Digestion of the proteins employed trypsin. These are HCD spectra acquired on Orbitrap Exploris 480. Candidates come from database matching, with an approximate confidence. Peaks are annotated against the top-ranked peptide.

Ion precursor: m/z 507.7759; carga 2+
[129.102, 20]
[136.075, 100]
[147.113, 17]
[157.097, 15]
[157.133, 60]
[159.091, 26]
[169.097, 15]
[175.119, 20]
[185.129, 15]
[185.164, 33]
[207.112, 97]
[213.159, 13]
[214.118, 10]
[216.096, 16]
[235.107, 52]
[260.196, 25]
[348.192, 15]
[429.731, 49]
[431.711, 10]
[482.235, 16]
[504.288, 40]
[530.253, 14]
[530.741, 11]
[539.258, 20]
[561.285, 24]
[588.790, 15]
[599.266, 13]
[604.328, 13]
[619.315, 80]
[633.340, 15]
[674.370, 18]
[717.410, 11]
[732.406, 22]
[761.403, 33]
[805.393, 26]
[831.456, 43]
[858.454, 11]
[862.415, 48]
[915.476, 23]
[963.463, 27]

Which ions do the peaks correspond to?
429.731 y8^2+; 761.403 y7; 260.196 y2; 561.285 y5; 915.476 y9; 129.102 a2; 674.370 y6; 147.113 y1; 157.097 b2; 599.266 PSIADD internal; 858.454 y8

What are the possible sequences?
VGPSIADDIK - 0.99